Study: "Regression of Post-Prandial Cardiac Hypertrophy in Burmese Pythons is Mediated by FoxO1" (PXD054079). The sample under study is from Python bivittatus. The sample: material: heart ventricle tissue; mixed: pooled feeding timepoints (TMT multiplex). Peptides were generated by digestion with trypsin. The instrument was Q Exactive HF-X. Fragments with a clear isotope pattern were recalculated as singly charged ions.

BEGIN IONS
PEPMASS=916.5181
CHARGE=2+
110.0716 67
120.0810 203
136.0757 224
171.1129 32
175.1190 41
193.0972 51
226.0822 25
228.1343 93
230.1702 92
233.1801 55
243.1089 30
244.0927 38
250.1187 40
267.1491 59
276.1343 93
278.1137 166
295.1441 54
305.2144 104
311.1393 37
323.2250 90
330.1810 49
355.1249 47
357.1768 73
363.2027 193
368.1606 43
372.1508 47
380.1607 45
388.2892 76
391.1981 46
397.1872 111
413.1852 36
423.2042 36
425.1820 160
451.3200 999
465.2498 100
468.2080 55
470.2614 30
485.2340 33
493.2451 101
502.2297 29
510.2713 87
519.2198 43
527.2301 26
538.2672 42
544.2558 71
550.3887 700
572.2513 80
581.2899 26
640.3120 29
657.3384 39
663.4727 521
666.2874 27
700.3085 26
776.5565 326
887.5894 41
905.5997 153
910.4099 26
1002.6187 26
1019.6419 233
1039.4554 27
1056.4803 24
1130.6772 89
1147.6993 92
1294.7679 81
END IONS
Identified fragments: 120.0810 = imm F | 136.0757 = imm Y | 171.1129 = b2 | 226.0822 = int NE-H2O | 228.1343 = b3 | 243.1089 = int QN | 244.0927 = int NE | 267.1491 = int FF-CO | 276.1343 = int FQ | 278.1137 = int GGY | 295.1441 = int FF | 305.2144 = cleaved tag | 311.1393 = int YF | 357.1768 = int NEL | 363.2027 = a4 | 368.1606 = int GYF | 372.1508 = int QNE | 391.1981 = b4 | 423.2042 = int FFQ | 425.1820 = int GGYF | 451.3200 = y1 | 470.2614 = int NELL | 485.2340 = int QNEL | 510.2713 = a5 | 519.2198 = int FQNE | 538.2672 = b5 | 550.3887 = y2 | 663.4727 = y3 | 776.5565 = y4 | 887.5894 = y5-H2O | 905.5997 = y5 | 910.4099 = b8-NH3 | 1002.6187 = y6-NH3 | 1019.6419 = y6 | 1039.4554 = b9-NH3 | 1056.4803 = b9 | 1130.6772 = y7-NH3 | 1147.6993 = y7 | 1294.7679 = y8
Candidate: IGGYFFQNELLVK(+304.21) [almost certain, 99%]
Calculated monoisotopic mass: 1831.0205 Da; Explained intensity: 79%; Observed mass: 1831.022 Da; Residues the ladder does not order: I1-G2